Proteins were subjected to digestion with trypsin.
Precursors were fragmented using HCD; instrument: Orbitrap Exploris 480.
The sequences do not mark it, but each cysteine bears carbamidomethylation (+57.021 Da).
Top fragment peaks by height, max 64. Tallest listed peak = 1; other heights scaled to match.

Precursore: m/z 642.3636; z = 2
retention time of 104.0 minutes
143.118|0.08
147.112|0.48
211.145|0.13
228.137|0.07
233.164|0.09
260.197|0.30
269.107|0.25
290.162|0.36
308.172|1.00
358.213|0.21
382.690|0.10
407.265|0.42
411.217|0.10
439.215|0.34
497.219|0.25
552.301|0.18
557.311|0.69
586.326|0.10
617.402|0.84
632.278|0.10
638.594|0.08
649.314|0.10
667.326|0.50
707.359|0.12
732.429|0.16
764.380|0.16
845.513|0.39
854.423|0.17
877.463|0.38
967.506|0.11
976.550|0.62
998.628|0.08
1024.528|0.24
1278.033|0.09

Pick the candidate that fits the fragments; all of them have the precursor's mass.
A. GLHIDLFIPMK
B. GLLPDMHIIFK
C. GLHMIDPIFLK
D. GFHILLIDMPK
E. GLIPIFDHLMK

C = GLHMIDPIFLK. b and y ions matched in the spectrum: 4 for A, 6 for B, 16 for C, 1 for D and 2 for E.

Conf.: high
Matched peaks:
ion	m/z
a2	143.12
y1	147.11
internal-PI	211.15
y2	260.20
internal-HM	269.11
b3-H2O	290.16
b3	308.17
internal-PIF	358.21
b7++	382.69
y3	407.27
a4	411.22
b4	439.22
internal-HMID	497.22
b5	552.30
y9++	557.31
y5	617.40
b6-H2O	649.31
b6	667.33
y6	732.43
b7	764.38
y7	845.51
b8	877.46
y8	976.55
b9	1024.53